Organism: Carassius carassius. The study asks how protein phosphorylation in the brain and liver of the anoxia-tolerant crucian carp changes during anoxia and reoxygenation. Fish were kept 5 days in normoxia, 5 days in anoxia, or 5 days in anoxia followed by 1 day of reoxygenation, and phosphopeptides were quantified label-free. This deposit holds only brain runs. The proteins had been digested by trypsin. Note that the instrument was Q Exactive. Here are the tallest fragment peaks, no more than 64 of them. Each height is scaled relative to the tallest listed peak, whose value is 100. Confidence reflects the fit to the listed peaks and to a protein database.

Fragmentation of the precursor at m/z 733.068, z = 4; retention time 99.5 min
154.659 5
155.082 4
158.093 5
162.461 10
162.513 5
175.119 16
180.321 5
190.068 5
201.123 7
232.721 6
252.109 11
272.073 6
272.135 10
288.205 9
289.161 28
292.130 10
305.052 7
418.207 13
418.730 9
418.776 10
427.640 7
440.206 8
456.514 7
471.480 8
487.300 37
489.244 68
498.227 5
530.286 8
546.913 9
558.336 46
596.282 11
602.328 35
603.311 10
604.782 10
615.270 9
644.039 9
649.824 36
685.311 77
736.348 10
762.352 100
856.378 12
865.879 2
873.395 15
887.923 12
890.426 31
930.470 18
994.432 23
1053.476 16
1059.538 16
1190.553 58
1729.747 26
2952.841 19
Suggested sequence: NHELHFTDLTFDDSGM(ox)YQC(cam)IAENR, very high
Mods: oxidation on M16 and carbamidomethylation on C19
Theoretical neutral mass: 2928.2443 Da
Bonds covered: 13 of 23
What each peak is: 158.093 is y1-NH3; 175.119 is y1; 252.109 is b2; 272.135 is y2-NH3; 289.161 is y2; 292.130 is internal-YQ; 418.207 is y3; 440.206 is b7^2; 489.244 is y4; 596.282 is b10-NH3^2; 602.328 is y5; 604.782 is b10^2; 762.352 is y6; 856.378 is b15-H2O^2; 873.395 is y7-NH3; 890.426 is y7; 994.432 is b8; 1053.476 is y8; 1190.553 is b10-H2O; 1729.747 is b15